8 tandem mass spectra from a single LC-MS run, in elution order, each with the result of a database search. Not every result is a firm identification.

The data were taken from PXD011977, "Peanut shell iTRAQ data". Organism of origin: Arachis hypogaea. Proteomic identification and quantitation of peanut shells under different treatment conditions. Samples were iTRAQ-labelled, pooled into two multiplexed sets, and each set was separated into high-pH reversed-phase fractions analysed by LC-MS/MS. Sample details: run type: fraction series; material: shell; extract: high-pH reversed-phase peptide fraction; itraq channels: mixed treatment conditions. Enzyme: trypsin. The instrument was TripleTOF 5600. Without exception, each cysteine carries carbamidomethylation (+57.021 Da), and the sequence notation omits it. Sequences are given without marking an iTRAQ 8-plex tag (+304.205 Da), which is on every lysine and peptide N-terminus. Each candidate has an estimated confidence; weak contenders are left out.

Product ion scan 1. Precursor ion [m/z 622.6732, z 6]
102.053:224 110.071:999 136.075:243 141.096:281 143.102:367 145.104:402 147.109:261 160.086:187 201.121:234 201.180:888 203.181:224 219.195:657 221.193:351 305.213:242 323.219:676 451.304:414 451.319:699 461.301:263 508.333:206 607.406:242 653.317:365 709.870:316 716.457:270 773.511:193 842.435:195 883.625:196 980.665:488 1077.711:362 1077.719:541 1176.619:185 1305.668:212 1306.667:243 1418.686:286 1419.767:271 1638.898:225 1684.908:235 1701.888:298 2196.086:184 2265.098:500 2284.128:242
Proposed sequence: QN(-17.03)VAHTTHEIPVSHVEESLEEPPKK
Match confidence: unlikely, 20%
Competing matches: Q(-17.03)NVAHTTHEIPVSHVEESLEEPPKK, unlikely, 15%
What each peak is under the best match:
102.053 224 none
110.071 999 immonium H
136.075 243 none
141.096 281 none
143.102 367 none
145.104 402 none
147.109 261 none
160.086 187 none
201.121 234 none
201.180 888 none
203.181 224 none
219.195 657 none
221.193 351 none
305.213 242 tag ion
323.219 676 none
451.304 414 none
451.319 699 y1
461.301 263 none
508.333 206 none
607.406 242 none
653.317 365 b9++
709.870 316 b10++
716.457 270 none
773.511 193 none
842.435 195 b20+++
883.625 196 y2
980.665 488 y3
1077.711 362 none
1077.719 541 y4
1176.619 185 b8
1305.668 212 b9
1306.667 243 b9 M+1
1418.686 286 none
1419.767 271 none
1638.898 225 none
1684.908 235 none
1701.888 298 b13
2196.086 184 b17
2265.098 500 b18-H2O
2284.128 242 none

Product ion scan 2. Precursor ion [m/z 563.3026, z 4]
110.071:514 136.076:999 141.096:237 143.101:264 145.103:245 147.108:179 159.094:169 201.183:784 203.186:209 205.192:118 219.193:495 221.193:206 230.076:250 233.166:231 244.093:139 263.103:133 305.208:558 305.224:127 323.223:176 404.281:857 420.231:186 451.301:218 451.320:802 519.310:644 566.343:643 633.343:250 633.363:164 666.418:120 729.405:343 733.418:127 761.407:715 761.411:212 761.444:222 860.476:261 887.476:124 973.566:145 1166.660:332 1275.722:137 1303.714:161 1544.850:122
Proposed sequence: VN(+0.98)NQVLFDQGTYDK
Match confidence: probable, 95%
What each peak is:
110.071 514 none
136.076 999 immonium Y
141.096 237 none
143.101 264 none
145.103 245 none
147.108 179 none
159.094 169 none
201.183 784 none
203.186 209 none
205.192 118 none
219.193 495 none
221.193 206 none
230.076 250 int N(+0.98)N
233.166 231 none
244.093 139 int DQ
263.103 133 int FD
305.208 558 none
305.224 127 none
323.223 176 none
404.281 857 b1
420.231 186 none
451.301 218 none
451.320 802 y1
519.310 644 b2
566.343 643 y2
633.343 250 b3
633.363 164 none
666.418 120 none
729.405 343 y3
733.418 127 a4
761.407 715 none
761.411 212 b4
761.444 222 none
860.476 261 b5
887.476 124 y5
973.566 145 b6
1166.660 332 none
1275.722 137 none
1303.714 161 none
1544.850 122 none

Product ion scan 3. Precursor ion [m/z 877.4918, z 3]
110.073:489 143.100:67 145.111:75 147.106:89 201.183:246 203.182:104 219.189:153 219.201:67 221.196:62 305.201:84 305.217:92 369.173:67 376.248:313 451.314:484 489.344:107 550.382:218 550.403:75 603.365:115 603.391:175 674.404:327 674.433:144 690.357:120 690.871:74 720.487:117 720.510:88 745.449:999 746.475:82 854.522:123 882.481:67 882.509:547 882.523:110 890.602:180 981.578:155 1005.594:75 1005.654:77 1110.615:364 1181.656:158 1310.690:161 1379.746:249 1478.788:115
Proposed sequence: AINAAHVEAESVEN(+0.98)GIGIVK
Match confidence: probable, 85%
Competing matches: AINAAHVEAESVENGIGIVK with an M+1 precursor, unlikely, 10%
What each peak is under the best match:
110.073 489 immonium H
143.100 67 none
145.111 75 none
147.106 89 none
201.183 246 none
203.182 104 none
219.189 153 none
219.201 67 none
221.196 62 none
305.201 84 none
305.217 92 none
369.173 67 none
376.248 313 b1
451.314 484 y1
489.344 107 b2
550.382 218 y2
550.403 75 none
603.365 115 b3
603.391 175 none
674.404 327 b4
674.433 144 none
690.357 120 b11-H2O++
690.871 74 none
720.487 117 y4
720.510 88 none
745.449 999 b5
746.475 82 none
854.522 123 none
882.481 67 none
882.509 547 b6
882.523 110 none
890.602 180 y6
981.578 155 b7
1005.594 75 none
1005.654 77 none
1110.615 364 b8
1181.656 158 b9
1310.690 161 b10
1379.746 249 b11-H2O
1478.788 115 b12-H2O

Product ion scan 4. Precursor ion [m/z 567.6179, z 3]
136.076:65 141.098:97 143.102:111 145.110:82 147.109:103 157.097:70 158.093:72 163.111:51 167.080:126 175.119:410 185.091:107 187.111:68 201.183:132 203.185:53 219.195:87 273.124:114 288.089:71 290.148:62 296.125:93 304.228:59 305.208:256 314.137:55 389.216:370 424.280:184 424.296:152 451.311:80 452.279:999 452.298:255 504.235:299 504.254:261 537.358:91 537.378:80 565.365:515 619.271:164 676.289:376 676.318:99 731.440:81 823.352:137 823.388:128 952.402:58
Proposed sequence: FLPSEFGN(+0.98)DVDR
Match confidence: confident, 99%
What each peak is:
136.076 65 none
141.098 97 none
143.102 111 none
145.110 82 none
147.109 103 none
157.097 70 int PS-CO
158.093 72 y1-NH3
163.111 51 none
167.080 126 int PS-H2O
175.119 410 y1
185.091 107 int PS
187.111 68 none
201.183 132 none
203.185 53 none
219.195 87 none
273.124 114 y2-NH3
288.089 71 none
290.148 62 y2
296.125 93 int PSE-H2O
304.228 59 none
305.208 256 none
314.137 55 int PSE
389.216 370 y3
424.280 184 a1
424.296 152 none
451.311 80 none
452.279 999 b1
452.298 255 none
504.235 299 y4
504.254 261 none
537.358 91 none
537.378 80 a2
565.365 515 b2
619.271 164 y5
676.289 376 y6
676.318 99 none
731.440 81 b4-H2O
823.352 137 y7
823.388 128 none
952.402 58 y8

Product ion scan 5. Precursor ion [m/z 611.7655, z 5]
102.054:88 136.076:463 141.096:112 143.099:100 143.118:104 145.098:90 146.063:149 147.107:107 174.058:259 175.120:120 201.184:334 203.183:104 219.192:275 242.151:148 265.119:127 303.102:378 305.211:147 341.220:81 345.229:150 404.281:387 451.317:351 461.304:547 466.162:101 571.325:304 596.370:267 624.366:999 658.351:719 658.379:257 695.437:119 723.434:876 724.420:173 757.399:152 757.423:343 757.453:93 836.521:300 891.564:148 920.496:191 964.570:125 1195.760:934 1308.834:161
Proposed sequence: VGYVIQGNN(+0.98)GVAGIVLPNTKK
Match confidence: likely, 75%
Competing matches: VGYVIQGN(+0.98)NGVAGIVLPNTKK, unlikely, 10%
What each peak is under the best match:
102.054 88 none
136.076 463 immonium Y
141.096 112 none
143.099 100 none
143.118 104 none
145.098 90 none
146.063 149 none
147.107 107 none
174.058 259 none
175.120 120 none
201.184 334 none
203.183 104 none
219.192 275 none
242.151 148 int IQ
265.119 127 none
303.102 378 none
305.211 147 tag ion
341.220 81 int VIQ
345.229 150 none
404.281 387 b1
451.317 351 y1
461.304 547 b2
466.162 101 none
571.325 304 none
596.370 267 a3
624.366 999 b3
658.351 719 none
658.379 257 none
695.437 119 a4
723.434 876 b4
724.420 173 none
757.399 152 none
757.423 343 none
757.453 93 none
836.521 300 b5
891.564 148 none
920.496 191 none
964.570 125 b6
1195.760 934 y5
1308.834 161 y6

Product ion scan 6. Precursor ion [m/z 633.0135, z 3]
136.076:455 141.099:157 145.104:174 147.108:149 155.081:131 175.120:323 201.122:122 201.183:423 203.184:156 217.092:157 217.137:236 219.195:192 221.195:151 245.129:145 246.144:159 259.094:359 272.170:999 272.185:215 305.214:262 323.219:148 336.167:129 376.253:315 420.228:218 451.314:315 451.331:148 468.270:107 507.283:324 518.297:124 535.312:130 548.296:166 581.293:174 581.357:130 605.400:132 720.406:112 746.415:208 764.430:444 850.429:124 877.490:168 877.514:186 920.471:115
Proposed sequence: AMISGLVFSEIGDPR with an M+1 precursor
Match confidence: likely, 65%
What each peak is:
136.076 455 none
141.099 157 none
145.104 174 none
147.108 149 none
155.081 131 none
175.120 323 y1
201.122 122 none
201.183 423 none
203.184 156 none
217.092 157 none
217.137 236 none
219.195 192 none
221.195 151 none
245.129 145 none
246.144 159 none
259.094 359 none
272.170 999 y2
272.185 215 none
305.214 262 tag ion
323.219 148 none
336.167 129 none
376.253 315 b1
420.228 218 none
451.314 315 none
451.331 148 none
468.270 107 none
507.283 324 b2
518.297 124 none
535.312 130 none
548.296 166 none
581.293 174 none
581.357 130 none
605.400 132 none
720.406 112 none
746.415 208 b5-H2O
764.430 444 b5
850.429 124 none
877.490 168 none
877.514 186 b6
920.471 115 none

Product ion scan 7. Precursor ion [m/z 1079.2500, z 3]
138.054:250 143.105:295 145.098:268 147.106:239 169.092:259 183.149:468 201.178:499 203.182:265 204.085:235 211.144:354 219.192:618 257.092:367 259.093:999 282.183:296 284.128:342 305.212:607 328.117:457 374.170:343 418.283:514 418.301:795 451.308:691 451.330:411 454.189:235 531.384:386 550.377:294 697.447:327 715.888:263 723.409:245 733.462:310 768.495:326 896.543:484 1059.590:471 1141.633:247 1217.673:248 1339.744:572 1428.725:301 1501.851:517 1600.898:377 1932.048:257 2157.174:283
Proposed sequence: ILTTYYTGPN(+0.98)DAPLAPTPFEAFVK
Match confidence: possible, 55%
Competing matches: ILTTYYTGPNDAPLAPTPFEAFVK with an M+1 precursor, unlikely, 35%
What each peak is under the best match:
138.054 250 none
143.105 295 none
145.098 268 none
147.106 239 none
169.092 259 none
183.149 468 none
201.178 499 none
203.182 265 none
204.085 235 none
211.144 354 none
219.192 618 none
257.092 367 none
259.093 999 none
282.183 296 int APL
284.128 342 none
305.212 607 tag ion
328.117 457 none
374.170 343 int PFE
418.283 514 none
418.301 795 b1
451.308 691 none
451.330 411 none
454.189 235 none
531.384 386 b2
550.377 294 y2
697.447 327 y3
715.888 263 none
723.409 245 none
733.462 310 b4
768.495 326 y4
896.543 484 b5
1059.590 471 b6
1141.633 247 none
1217.673 248 b8
1339.744 572 y9
1428.725 301 none
1501.851 517 none
1600.898 377 none
1932.048 257 none
2157.174 283 none

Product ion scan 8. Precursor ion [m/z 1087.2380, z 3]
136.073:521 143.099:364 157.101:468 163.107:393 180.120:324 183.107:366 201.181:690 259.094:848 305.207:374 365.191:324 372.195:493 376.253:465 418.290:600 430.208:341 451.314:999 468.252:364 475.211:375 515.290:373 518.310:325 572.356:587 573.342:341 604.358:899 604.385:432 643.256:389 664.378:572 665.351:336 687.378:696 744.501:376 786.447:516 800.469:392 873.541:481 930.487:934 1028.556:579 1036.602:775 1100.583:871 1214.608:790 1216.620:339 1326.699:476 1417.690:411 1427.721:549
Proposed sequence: LGEPNDVANLVGFLVSDGGEWVN(+0.98)GQVIR
Match confidence: likely, 80%
What each peak is:
136.073 521 none
143.099 364 none
157.101 468 none
163.107 393 none
180.120 324 none
183.107 366 none
201.181 690 none
259.094 848 none
305.207 374 none
365.191 324 none
372.195 493 none
376.253 465 none
418.290 600 b1
430.208 341 none
451.314 999 none
468.252 364 none
475.211 375 none
515.290 373 none
518.310 325 none
572.356 587 y5
573.342 341 none
604.358 899 b3
604.385 432 none
643.256 389 none
664.378 572 none
665.351 336 none
687.378 696 y6
744.501 376 none
786.447 516 y7
800.469 392 none
873.541 481 none
930.487 934 b6
1028.556 579 none
1036.602 775 none
1100.583 871 b8
1214.608 790 b9
1216.620 339 none
1326.699 476 none
1417.690 411 y13
1427.721 549 none